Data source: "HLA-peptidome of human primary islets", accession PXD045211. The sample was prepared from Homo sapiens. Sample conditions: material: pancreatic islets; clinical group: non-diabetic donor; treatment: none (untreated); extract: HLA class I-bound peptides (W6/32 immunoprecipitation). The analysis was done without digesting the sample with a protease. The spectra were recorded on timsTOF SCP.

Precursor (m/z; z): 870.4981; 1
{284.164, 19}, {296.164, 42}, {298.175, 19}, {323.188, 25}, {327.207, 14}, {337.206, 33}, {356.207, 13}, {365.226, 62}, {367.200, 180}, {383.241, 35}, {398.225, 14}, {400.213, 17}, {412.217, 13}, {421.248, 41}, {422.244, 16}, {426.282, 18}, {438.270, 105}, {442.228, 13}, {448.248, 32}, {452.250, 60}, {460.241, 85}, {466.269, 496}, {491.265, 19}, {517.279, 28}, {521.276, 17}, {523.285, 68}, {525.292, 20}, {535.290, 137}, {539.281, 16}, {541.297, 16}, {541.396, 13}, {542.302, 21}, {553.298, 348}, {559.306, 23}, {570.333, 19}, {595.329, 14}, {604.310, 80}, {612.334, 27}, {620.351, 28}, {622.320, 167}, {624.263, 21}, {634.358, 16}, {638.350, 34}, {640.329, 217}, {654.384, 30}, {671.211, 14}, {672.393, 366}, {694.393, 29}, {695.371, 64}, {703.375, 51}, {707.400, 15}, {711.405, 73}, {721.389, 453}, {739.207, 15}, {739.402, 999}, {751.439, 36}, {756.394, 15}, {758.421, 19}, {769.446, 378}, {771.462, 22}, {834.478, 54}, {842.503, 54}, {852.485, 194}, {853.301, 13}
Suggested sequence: TPPAVSSVL (confident, 99%)
Elemental formula: C39H67N9O13
Theoretical neutral mass: 869.4858 Da
From protein: Golgi reassembly-stacking protein 2 (GORASP2, Q9H8Y8)
Species: Homo sapiens
Neutral mass: 869.491 Da
Residues whose order the peaks leave open: none
Assignments: 739.402 is b_8 | 466.269 is b_5 | 721.389 is b_8-H2O | 769.446 is y_8 | 672.393 is y_7 | 553.298 is b_6 | 640.329 is b_7 | 852.485 is p-H2O | 367.200 is b_4 | 622.320 is b_7-H2O | 535.290 is b_6-H2O | 438.270 is a_5 | 711.405 is a_8 | 452.250 is internal-PPAVS | 296.164 is b_3 | 751.439 is y_8-H2O | 448.248 is b_5-H2O | 654.384 is y_7-H2O | 612.334 is a_7 | 541.297 is internal-PAVSSV | 539.281 is internal-PPAVSS | 442.228 is internal-PAVSS